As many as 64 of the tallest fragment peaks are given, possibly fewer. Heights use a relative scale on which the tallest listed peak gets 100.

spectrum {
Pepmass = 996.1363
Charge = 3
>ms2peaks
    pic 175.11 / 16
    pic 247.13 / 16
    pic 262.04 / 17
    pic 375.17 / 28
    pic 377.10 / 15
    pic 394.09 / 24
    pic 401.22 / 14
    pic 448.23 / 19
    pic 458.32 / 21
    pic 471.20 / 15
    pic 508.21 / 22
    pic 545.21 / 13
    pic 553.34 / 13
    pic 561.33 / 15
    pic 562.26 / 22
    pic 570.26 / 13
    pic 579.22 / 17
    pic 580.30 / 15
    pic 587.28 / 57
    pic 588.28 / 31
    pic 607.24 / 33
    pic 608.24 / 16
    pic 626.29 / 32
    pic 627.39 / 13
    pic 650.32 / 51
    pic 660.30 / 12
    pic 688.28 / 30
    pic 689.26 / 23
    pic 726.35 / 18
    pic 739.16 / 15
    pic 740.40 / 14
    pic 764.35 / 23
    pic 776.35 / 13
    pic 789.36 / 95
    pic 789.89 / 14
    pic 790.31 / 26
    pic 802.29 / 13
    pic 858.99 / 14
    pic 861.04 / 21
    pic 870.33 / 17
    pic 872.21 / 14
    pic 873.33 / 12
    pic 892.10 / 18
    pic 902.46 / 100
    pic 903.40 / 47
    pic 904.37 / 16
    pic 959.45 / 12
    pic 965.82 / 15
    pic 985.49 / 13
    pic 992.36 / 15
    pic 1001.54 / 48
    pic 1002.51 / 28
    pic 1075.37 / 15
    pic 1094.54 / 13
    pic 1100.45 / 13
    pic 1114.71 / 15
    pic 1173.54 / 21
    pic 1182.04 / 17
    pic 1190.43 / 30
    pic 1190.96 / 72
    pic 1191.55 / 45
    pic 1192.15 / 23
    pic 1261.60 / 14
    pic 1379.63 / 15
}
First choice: MDFNVPPAPTADNPTGTC(cam)VVLTTPDAER, near certain
Calculated monoisotopic mass: 2985.3848 Da; Mass error: +0.8 ppm; Intensity explained: 48%; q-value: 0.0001; From protein: PfkB (Tery_3284, Q10ZC8); Taxon: Trichodesmium erythraeum; Order not fixed by the main ion series: M1-D2, P6-T10, A11-C18, P24-D25, A26-E27
Annotation: 902.46 y8+; 789.36 y7+; 1190.96 y23++; 587.28 y5+; 1001.54 y9+; 903.40 y8+ 13C; 1191.55 b23-H2O++; 607.24 b5+; 688.28 y6+; 375.17 y3+; 1002.51 y9+ 13C; 394.09 b3+; 508.21 b4+; 579.22 a5+; 175.11 y1+; 247.13 b2+; 608.24 b5+ 13C; 570.26 y5-NH3+; 1100.45 y10+; 959.45 y18++

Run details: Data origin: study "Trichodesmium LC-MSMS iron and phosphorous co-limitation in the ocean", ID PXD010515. The sample originates from Trichodesmium erythraeum IMS101. Sample conditions: strain: IMS101. The sample was digested using trypsin. Acquired on Orbitrap Fusion. Fragment masses are of low resolution, good to about 0.5 m/z.